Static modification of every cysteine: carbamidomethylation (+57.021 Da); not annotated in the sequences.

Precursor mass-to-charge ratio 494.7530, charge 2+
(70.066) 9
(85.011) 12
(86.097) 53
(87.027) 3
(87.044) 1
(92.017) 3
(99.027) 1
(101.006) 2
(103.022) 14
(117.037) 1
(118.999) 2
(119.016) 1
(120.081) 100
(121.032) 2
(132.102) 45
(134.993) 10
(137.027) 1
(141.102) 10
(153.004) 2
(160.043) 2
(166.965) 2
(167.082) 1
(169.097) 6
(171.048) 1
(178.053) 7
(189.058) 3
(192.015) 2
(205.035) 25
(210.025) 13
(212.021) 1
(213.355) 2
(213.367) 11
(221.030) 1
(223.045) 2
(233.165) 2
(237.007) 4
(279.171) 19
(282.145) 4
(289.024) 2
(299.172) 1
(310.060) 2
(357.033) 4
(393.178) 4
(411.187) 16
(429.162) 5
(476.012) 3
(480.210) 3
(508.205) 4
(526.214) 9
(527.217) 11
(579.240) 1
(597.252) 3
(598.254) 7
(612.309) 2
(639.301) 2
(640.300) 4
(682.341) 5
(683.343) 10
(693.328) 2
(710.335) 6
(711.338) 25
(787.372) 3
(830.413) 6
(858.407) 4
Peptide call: APPSEDLFL (strong)
Mods: none
Formula: C46H69N9O15
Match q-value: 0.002
Peptide ends: one end was not made by the enzyme
Order not fixed by the main ion series: A1-P2, P3-D6
Matched peaks: 70.066 -> immonium P; 86.097 -> immonium L/I; 120.081 -> immonium F; 132.102 -> y1+; 141.102 -> a2+; 169.097 -> b2+; 279.171 -> y2+; 282.145 -> int PPS; 411.187 -> int PPSE; 429.162 -> int PSED; 526.214 -> int PPSED; 579.240 -> b6-H2O+; 597.252 -> b6+; 639.301 -> int PPSEDL; 682.341 -> a7+; 710.335 -> b7+

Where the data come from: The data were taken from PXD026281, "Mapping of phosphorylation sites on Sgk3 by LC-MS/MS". The specimen is from Homo sapiens. Sample conditions: strain: Sf9 insect cells (expression host); material: purified recombinant Sgk3 protein; extract: GluC digest. Cleavage enzyme: Glu-C. The mass spectrometer was Q Exactive. The peak lists were processed by MaxQuant, which moves fragments of known charge to their 1+ m/z.